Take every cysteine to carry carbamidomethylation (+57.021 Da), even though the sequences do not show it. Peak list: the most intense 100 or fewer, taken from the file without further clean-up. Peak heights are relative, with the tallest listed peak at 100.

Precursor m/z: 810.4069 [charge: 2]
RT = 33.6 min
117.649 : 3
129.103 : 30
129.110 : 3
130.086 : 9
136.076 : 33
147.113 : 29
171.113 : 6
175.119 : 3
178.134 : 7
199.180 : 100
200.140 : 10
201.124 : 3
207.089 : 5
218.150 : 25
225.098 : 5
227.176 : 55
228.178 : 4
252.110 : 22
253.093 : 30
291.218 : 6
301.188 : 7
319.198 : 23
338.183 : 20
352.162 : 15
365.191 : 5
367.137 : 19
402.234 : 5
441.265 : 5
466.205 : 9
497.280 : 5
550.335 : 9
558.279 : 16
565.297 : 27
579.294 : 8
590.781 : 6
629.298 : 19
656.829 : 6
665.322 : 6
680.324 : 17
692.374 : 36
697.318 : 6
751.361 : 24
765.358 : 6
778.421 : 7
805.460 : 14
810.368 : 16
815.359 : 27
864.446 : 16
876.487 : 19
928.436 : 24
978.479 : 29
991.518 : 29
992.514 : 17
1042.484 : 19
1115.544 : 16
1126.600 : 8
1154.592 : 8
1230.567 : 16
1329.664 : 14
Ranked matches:
#1 LIVDHNIADYM(ox)TAK, probability 0.99
Elemental formula: C71H114N18O23S
Theoretical neutral mass: 1618.8025 Da
Precursor mass error: -2.0 ppm
Backbone bonds with an ion: 11 of 13
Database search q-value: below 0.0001
Observed mass: 1618.799 Da
Order not fixed by the main ion series: V3-D4
Peak assignments:
199.18 → a2
227.18 → b2
692.37 → b6
136.08 → imm(Y)
129.10 → y1-H2O
253.09 → int. DH
991.52 → b9
147.11 → y1
815.36 → y7
565.30 → y5-CH4SO
218.15 → y2
751.36 → y7-CH4SO
928.44 → y8
319.20 → y3
252.11 → int. HN
629.30 → y5
1042.48 → y9
367.14 → int. DHN
876.49 → b8
992.51 → b9 M+1
680.32 → y6-CH4SO
1230.57 → y11-CH4SO
864.45 → y8-CH4SO
1115.54 → y10-CH4SO
352.16 → int. VDH
805.46 → b7
200.14 → y2-H2O
466.21 → int. VDHN
130.09 → y1-NH3
1154.59 → b10
301.19 → y3-H2O
697.32 → y12++
665.32 → y12-CH4SO++
402.23 → y4-CH4SO
225.10 → int. DH-CO
365.19 → int. HNI
441.27 → b4
228.18 → b2 M+1
201.12 → y2-NH3

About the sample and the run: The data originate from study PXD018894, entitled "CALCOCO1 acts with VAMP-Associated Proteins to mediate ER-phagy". The sample is from Homo sapiens. Conditions of this sample: strain: Flp-In T-REx HEK293; material: cell lysate; genotype: stable expression of EGFP-CALCOCO1; treatment: bait: EGFP-CALCOCO1; extract: GFP immunoprecipitate. The proteins had been digested by trypsin. The spectra come from Q Exactive, and fragmentation was by HCD.